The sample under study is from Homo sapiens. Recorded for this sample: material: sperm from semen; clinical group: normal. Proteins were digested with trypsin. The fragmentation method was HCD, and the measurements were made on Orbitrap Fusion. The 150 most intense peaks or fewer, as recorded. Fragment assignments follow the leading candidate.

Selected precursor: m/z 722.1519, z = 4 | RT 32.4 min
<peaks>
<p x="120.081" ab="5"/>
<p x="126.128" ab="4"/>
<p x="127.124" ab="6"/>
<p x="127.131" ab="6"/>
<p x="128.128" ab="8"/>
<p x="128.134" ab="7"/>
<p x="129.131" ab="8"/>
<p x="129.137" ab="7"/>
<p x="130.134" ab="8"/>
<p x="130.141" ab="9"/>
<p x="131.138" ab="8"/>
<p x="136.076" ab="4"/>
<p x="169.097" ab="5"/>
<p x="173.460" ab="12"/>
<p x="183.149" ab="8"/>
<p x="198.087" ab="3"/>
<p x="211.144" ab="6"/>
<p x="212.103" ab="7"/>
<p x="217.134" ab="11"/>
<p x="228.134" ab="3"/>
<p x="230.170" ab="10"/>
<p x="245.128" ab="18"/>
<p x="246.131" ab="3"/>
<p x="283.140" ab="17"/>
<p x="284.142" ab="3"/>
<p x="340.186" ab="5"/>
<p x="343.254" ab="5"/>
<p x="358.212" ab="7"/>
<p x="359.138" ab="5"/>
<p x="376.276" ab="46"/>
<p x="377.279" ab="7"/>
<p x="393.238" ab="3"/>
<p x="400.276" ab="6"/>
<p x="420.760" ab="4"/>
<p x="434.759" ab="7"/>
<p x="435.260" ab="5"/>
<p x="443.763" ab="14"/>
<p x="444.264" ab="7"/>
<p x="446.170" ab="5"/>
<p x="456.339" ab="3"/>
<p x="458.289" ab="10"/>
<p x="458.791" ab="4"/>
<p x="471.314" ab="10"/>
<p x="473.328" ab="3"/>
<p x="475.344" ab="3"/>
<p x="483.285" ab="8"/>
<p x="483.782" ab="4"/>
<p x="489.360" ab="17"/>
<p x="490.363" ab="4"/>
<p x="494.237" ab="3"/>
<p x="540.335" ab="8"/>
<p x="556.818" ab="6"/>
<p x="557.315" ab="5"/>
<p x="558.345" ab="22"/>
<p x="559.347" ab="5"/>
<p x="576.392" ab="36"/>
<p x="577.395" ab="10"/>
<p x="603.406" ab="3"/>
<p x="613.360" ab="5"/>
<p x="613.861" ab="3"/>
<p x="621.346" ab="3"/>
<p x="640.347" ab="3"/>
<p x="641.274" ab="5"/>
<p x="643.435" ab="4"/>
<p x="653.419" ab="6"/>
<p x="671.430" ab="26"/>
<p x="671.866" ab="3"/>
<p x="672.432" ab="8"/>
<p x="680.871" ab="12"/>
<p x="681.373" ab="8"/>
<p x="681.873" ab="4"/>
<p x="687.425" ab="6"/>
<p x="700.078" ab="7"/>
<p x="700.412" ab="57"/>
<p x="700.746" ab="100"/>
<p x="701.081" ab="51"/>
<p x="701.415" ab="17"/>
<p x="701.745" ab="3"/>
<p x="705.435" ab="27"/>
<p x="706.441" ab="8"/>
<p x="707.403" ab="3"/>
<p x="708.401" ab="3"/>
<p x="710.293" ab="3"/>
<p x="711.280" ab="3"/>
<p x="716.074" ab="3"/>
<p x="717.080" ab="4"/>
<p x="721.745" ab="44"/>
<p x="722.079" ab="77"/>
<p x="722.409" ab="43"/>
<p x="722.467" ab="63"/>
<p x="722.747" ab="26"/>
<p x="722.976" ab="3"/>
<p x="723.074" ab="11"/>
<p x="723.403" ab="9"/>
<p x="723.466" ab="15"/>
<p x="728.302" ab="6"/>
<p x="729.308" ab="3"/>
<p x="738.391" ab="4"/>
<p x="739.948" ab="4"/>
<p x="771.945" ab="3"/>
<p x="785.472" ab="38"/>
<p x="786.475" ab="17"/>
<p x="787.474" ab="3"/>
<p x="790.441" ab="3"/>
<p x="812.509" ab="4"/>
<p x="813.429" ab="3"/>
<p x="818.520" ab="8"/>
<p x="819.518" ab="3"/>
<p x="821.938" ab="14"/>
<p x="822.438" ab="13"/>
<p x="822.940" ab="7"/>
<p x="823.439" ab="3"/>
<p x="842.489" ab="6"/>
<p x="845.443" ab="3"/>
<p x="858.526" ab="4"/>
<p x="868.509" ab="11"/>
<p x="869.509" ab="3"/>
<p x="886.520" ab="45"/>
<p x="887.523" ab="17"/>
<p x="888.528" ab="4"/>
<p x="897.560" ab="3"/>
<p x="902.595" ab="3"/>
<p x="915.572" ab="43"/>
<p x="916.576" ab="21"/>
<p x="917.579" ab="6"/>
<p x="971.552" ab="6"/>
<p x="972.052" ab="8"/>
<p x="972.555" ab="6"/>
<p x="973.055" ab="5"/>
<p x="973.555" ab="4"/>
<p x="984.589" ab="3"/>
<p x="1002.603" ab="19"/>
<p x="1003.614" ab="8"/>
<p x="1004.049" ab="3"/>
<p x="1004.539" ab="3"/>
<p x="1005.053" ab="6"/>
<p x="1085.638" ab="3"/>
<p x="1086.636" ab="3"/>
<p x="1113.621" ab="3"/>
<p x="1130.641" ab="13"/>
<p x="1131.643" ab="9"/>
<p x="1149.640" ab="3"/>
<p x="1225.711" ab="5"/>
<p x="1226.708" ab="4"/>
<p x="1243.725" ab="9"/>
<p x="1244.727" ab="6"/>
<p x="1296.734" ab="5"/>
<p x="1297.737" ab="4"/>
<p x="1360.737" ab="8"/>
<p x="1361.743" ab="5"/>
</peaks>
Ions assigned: y1 (376.276), y2 (489.360), y3 (576.392), y4 (705.435), y5 (818.520), y6 (915.572), y6 2+ (458.289), y7 (1002.603), y8 (1149.640), y10 (1360.737), y10 2+ (680.871), y13 2+ (821.938), b2 (400.276), b3 (471.314), b4 (558.345), b5 (671.430), b6 (785.472), b7 (886.520), b9 (1130.641), b10 (1243.725), y4-H2O (687.425), y6-H2O (897.560), y7-H2O (984.589), y8-CH4SO (1085.638), y10-CH4SO (1296.734), y10-H2O 2+ (671.866), y13-NH3 2+ (813.429), b4-H2O (540.335), b5-H2O (653.419), b7-H2O (868.509), b9-NH3 (1113.621), b10-H2O (1225.711), a5 (643.435), a7 (858.526), internal PA (169.097), internal IP-CO (183.149), internal IP (211.144), internal NP (212.103), internal PF-CO (217.134), internal LN (228.134), internal PF (245.128), internal PAN (283.140), internal PLE (340.186), internal PFI (358.212), internal PNM[Oxidation] (359.138), internal PNM[Oxidation]S (446.170), internal PANPN (494.237), internal PFIPAN (640.347), internal PANPNM[Oxidation] (641.274), immonium F (120.081), tag ion (230.170), reporter ion (126.128), reporter ion (127.124), reporter ion (127.131), reporter ion (128.128), reporter ion (128.134), reporter ion (129.131), reporter ion (129.137), reporter ion (130.134), reporter ion (130.141), reporter ion (131.138), internal PF isotope (246.131), internal PAN isotope (284.142), y1 isotope (377.279), y6 2+ isotope (458.791), y2 isotope (490.363), b4 isotope (559.347), y3 isotope (577.395), b5 isotope (672.432), y10 2+ isotope (681.373), y10 2+ 2nd isotope (681.873), y4 isotope (706.441), b6 isotope (786.475), b6 2nd isotope (787.474), y5 isotope (819.518), y13 2+ isotope (822.438), y13 2+ 2nd isotope (822.940), y13 2+ 3rd isotope (823.439), b7-H2O isotope (869.509), b7 isotope (887.523), b7 2nd isotope (888.528), y6 isotope (916.576), y6 2nd isotope (917.579), y7 isotope (1003.614), y8-CH4SO isotope (1086.636), b9 isotope (1131.643), b10-H2O isotope (1226.708), b10 isotope (1244.727), y10-CH4SO isotope (1297.737), y10 isotope (1361.743)
ID: [TMT6plex]-AVASLNTPFIPANPNM[Oxidation]SPLESIK[TMT6plex] (near certain, 99%)
Modifications: a TMT 6/10/11-plex tag on the N-terminus, oxidation on M16 and a TMT 6/10/11-plex tag on K23; Explained intensity: 54%; Bonds covered: 17 of 22; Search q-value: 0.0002; Taxon: Homo sapiens; Neutral mass: 2884.578 Da; Order not shown by the fragments: A1-V2, P8-F9, P11-N13, P14-N15